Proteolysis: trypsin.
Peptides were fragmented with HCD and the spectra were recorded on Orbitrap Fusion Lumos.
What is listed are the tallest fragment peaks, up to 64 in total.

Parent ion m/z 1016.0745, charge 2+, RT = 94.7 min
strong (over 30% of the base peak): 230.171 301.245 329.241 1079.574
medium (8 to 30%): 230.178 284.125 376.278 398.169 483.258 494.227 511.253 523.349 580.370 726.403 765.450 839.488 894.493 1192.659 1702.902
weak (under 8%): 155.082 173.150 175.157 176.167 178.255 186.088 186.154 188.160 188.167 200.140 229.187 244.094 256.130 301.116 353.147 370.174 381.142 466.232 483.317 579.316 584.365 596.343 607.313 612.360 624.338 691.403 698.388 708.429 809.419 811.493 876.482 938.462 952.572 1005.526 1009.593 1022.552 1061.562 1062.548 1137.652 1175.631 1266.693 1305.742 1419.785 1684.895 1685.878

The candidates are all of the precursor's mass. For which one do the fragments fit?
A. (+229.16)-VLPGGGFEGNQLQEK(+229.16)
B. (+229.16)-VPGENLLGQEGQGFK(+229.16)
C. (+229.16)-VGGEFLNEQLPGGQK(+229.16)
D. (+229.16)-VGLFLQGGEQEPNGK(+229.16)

Answer B: (+229.16)-VPGENLLGQEGQGFK(+229.16). The number of matched b and y ions is 3 for A, 21 for B, 3 for C and 3 for D.

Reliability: firm, 99%
Peak annotations:
mz,ion
376.278,y1
523.349,y2
580.370,y3
708.429,y4
765.450,y5
894.493,y6
1022.552,y7
1079.574,y8
1192.659,y9
1305.742,y10
1419.785,y11
1702.902,y14
329.241,b1
483.317,b3
612.360,b4
726.403,b5
839.488,b6
952.572,b7
1009.593,b8
1137.652,b9
1266.693,b10
691.403,y4-NH3
876.482,y6-H2O
1005.526,y7-NH3
1061.562,y8-H2O
1062.548,y8-NH3
1175.631,y9-NH3
1684.895,y14-H2O
1685.878,y14-NH3
301.245,a1
584.365,a4
811.493,a6
155.082,int(PG)
186.088,int(GQ)
244.094,int(EN)
284.125,int(PGE)
301.116,int(GEN)
398.169,int(PGEN)
511.253,int(PGENL)
624.338,int(PGENLL)
230.171,intact tag